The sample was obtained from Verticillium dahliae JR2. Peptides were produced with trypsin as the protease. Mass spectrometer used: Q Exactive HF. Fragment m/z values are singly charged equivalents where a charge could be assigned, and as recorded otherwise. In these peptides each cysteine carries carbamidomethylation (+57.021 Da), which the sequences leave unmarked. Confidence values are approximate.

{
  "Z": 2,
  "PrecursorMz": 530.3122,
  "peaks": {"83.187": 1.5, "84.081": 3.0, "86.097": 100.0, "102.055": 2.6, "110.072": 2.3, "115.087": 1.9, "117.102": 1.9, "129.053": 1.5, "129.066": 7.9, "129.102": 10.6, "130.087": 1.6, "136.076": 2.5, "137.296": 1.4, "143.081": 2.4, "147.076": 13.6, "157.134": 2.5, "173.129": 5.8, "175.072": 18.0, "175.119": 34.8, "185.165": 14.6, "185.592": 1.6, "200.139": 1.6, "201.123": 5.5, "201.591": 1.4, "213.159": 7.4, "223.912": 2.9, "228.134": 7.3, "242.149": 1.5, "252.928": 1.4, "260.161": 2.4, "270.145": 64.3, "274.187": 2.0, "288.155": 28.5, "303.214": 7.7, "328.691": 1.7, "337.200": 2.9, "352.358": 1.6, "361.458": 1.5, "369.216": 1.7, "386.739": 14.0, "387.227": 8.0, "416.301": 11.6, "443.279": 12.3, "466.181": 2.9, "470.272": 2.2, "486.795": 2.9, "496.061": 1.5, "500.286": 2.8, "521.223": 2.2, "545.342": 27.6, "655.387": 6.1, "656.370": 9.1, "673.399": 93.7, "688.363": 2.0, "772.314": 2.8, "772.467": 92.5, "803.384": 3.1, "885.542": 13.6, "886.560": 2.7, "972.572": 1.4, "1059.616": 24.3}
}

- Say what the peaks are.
  y1 175.119; y2 303.214; y3 416.301; y4 545.342; y5 673.399; y5^2 337.200; y6 772.467; y6^2 386.739; y7 885.542; y7^2 443.279; y8 972.572; y8^2 486.795; b2 175.072; b3 288.155; b4 387.227; y5-18 655.387; y5-17 656.370; y5-17^2 328.691; b3-18 270.145; b4-18 369.216; a2 147.076; a3 260.161; prec 1059.616; int(SI-28) 173.129; int(IV-28) 185.165; int(VQ-28) 200.139; int(SI) 201.123; int(IV) 213.159; int(VQ) 228.134; immonium K-17 84.081; immonium L/I 86.097; immonium E 102.055

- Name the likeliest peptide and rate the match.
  {"SSIVQELKR": "very strong, 99%"}

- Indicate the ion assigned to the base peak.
  Peak m/z 86.097 -> immonium L/I: the immonium ion of leucine or isoleucine.

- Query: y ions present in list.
  y1, y2, y3, y4, y5, y6, y7 and y8.